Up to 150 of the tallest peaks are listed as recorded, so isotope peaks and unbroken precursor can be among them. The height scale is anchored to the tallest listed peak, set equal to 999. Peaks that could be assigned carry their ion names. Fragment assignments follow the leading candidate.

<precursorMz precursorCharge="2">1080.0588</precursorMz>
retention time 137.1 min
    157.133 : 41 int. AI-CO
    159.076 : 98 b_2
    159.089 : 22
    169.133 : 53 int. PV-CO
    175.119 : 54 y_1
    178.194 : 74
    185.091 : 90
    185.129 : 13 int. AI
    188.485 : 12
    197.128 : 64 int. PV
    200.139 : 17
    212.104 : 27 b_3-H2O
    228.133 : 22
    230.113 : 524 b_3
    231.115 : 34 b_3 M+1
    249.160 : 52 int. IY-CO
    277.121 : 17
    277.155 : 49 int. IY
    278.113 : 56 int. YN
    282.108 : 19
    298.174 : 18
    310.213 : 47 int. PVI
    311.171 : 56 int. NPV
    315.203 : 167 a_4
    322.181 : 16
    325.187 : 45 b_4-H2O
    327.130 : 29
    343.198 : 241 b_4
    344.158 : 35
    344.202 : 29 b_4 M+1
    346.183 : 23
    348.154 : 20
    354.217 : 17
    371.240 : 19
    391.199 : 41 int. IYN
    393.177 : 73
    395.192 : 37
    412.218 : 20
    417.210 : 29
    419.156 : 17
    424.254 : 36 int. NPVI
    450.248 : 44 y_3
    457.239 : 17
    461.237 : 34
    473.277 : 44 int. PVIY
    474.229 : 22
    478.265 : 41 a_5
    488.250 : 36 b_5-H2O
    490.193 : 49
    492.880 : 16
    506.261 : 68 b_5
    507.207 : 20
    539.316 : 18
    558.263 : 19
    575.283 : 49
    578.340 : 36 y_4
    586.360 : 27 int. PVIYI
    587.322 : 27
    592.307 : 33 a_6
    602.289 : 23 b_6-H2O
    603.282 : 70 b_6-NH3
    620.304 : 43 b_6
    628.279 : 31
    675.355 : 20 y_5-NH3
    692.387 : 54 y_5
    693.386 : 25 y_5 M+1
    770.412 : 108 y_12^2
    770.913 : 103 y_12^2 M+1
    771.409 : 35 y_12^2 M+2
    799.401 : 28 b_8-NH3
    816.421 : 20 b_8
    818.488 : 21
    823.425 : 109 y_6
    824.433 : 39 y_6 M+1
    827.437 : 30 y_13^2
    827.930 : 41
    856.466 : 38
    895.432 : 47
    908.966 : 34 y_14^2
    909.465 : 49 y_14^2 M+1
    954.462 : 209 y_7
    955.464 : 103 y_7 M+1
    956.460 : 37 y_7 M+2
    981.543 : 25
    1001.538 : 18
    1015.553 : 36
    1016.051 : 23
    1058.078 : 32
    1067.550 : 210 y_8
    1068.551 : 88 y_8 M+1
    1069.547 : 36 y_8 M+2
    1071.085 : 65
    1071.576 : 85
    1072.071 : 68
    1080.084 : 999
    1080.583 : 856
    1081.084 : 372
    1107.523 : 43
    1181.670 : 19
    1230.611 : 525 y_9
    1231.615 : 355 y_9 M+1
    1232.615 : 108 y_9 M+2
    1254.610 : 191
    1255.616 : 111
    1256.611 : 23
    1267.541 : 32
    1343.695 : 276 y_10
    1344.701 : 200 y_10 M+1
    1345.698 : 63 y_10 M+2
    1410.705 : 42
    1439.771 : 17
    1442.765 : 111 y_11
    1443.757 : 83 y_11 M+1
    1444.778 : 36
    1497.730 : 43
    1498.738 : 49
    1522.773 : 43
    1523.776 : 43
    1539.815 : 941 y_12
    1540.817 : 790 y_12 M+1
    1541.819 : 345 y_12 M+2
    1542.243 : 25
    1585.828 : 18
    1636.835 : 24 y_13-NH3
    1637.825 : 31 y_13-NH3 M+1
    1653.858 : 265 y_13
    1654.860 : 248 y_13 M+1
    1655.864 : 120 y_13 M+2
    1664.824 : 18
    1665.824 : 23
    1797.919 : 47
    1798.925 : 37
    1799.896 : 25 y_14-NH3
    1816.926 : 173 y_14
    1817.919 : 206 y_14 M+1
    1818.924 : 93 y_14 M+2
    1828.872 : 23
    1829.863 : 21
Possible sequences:
1) SAAIYNPVIYIMMNKQFR [99%]
Mods: none | Elemental formula: C99H155N25O25S2 | Monoisotopic mass: 2158.1067 Da | Bond coverage: 15 of 17 | Organism: Homo sapiens | Precursor neutral mass: 2158.103 Da | Residues the ladder does not order: S1-A2, Q16-F17

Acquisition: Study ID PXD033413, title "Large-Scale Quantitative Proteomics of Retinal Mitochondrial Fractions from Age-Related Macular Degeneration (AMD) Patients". Sample source (organism): Homo sapiens. Cleaved with trypsin. Acquisition was done on Orbitrap Fusion Lumos.